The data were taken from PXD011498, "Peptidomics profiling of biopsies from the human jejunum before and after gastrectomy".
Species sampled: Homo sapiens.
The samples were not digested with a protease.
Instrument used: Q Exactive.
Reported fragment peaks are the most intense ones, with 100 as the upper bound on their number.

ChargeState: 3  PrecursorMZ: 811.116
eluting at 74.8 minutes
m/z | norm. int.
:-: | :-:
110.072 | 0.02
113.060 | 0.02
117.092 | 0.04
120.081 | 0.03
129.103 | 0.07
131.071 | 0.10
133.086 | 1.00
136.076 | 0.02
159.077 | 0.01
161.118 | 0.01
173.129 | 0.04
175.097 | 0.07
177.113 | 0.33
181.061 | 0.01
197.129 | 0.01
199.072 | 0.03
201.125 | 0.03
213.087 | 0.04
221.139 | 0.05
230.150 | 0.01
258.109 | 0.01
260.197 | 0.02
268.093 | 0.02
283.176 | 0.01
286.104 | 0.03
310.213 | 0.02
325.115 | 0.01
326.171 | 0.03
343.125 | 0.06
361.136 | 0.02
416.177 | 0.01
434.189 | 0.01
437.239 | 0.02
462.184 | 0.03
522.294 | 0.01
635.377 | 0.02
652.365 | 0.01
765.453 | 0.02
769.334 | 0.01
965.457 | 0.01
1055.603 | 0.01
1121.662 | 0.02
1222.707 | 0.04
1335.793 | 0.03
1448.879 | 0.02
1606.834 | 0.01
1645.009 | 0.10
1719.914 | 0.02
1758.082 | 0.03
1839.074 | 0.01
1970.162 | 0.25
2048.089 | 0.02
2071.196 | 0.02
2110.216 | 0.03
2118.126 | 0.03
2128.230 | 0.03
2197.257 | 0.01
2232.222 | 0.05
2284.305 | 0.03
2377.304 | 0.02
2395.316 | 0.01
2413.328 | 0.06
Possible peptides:
#1 [Acetyl]-SSSGTPDLPVLLTDLKIQYTKI - firm
Modifications: acetylation on the N-terminus | Intensity explained: 30% | Bonds covered: 12 of 21 | Species: Homo sapiens | Order not shown by the fragments: S1-S3, P6-D7, P9-V10, D14-K16, Q18-T20, K21-I22
Fragment annotation:
- 1970.162: y17
- 1645.009: y14
- 343.125: b4-H2O
- 1222.707: y10
- 286.104: b3-H2O
- 1335.793: y11
- 2110.216: y19-H2O
- 1758.082: y15
- 199.072: b2-H2O
- 2128.230: y19
- 326.171: PDL internal
- 2284.305: y21-H2O
- 462.184: b5
- 1448.879: y12
- 361.136: b4
- 260.197: y2
- 136.076: Y immonium
- 2071.196: y18
- 635.377: PDLPVL internal
- 1121.662: y9
- 310.213: LPV internal
- 765.453: y6
- 522.294: PDLPV internal
- 769.334: b8-H2O
- 1055.603: y19-H2O 2+
- 652.365: y5
- 965.457: b10-H2O
- 2197.257: y20-H2O
- 434.189: a5